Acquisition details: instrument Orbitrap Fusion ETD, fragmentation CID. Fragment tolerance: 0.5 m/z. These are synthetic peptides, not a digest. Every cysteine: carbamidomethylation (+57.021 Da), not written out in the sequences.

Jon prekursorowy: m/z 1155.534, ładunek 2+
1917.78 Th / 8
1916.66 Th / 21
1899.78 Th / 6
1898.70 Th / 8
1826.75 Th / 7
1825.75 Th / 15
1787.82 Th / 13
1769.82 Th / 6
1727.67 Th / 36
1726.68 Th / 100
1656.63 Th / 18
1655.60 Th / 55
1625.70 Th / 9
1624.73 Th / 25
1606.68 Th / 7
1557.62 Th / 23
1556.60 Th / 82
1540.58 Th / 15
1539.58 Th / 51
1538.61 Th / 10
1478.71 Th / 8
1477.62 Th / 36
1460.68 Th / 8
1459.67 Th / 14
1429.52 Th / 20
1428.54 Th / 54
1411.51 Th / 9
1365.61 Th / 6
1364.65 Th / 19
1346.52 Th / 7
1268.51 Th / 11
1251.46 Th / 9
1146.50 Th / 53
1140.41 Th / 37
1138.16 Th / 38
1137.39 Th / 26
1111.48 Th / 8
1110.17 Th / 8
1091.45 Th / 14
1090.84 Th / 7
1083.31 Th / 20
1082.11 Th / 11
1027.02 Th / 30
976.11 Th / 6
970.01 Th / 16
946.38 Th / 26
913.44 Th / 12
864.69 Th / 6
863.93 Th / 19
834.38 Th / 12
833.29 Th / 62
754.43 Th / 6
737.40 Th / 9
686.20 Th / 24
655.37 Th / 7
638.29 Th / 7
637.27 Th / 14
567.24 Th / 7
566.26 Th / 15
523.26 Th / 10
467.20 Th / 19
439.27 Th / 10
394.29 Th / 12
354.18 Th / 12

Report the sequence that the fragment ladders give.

The precursor at m/z 1155.534, charge 2+, has a neutral mass of 2309.053 Da.

y ions, from the C-terminus, starting at water plus a proton (19.018):
y 394.29: +375.27 = a gap (residues unknown)
y 523.26: +128.97 = E
y 686.20: +162.94 = Y
y 833.29: +147.09 = F
y 946.38: +113.09 = L/I
y 1083.31: +136.93 = H
y 1140.41: +57.10 = G
y 1268.51: +128.10 = K/Q
y 1428.54: +160.03 = C(+57.02)
y 1556.60: +128.06 = K/Q
y 1655.60: +99.00 = V
y 1726.68: +71.08 = A
y 1825.75: +99.07 = V
From the end of the y ladder to the whole peptide (MH+): 484.31 = a gap (residues unknown)

b-ion ladder, read starting at the N-terminus, from a single proton (1.007):
b 655.37: +654.36 = a gap (residues unknown)
b 754.43: +99.06 = V
b 1364.65: +610.22 = a gap (residues unknown)
b 1477.62: +112.97 = L/I
b 1624.73: +147.11 = F
b 1787.82: +163.09 = Y

So far the sequence reads [484.31]VAV(K/Q)C(K/Q)GHLFYE[375.27], with masses in place of the unread parts. Leu and Ile weigh the same, so both are written L.

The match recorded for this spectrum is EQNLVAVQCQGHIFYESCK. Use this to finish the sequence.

- EQNL: calculated 484.228, observed 484.31
- SC(+57.02)K: calculated 375.158, observed 375.27
Peptide mass: 2309.057 Da (calculated).

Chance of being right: 99%
Marked peaks:
* 1726.68 = y14
* 1556.60 = y12
* 833.29 = y6
* 1655.60 = y13
* 1428.54 = y11
* 1146.50 = prec-H2O^2
* 1539.58 = y12-NH3
* 1140.41 = y9
* 1477.62 = b13
* 1727.67 = y14+i
* 1027.02 = y17^2
* 946.38 = y7
* 1624.73 = b14
* 686.20 = y5
* 1557.62 = y12+i
* 1429.52 = y11+i
* 1083.31 = y8
* 1364.65 = b12
* 863.93 = y14^2
* 467.20 = b4-H2O
* 1656.63 = y13+i
* 970.01 = y16^2
* 1540.58 = y12-NH3+i
* 566.26 = b5-H2O
* 1825.75 = y15
* 1459.67 = b13-H2O
* 1091.45 = y18^2
* 637.27 = b6-H2O
* 1787.82 = b15
* 834.38 = y6+i
* 354.18 = b3-H2O
* 913.44 = y15^2
* 394.29 = y3
* 1082.11 = y18-H2O^2
* 1268.51 = y10
* 1538.61 = y12-H2O
* 523.26 = y4
* 1411.51 = y11-NH3
* 1625.70 = b14+i
* 737.40 = b7-NH3
* 1251.46 = y10-NH3
* 1460.68 = b13-H2O+i
* 1478.71 = b13+i
* 1898.70 = b16-H2O
* 1606.68 = b14-H2O
* 1826.75 = y15+i
* 1346.52 = b12-H2O
* 655.37 = b6
* 1769.82 = b15-H2O
* 754.43 = b7
* 1365.61 = b12+i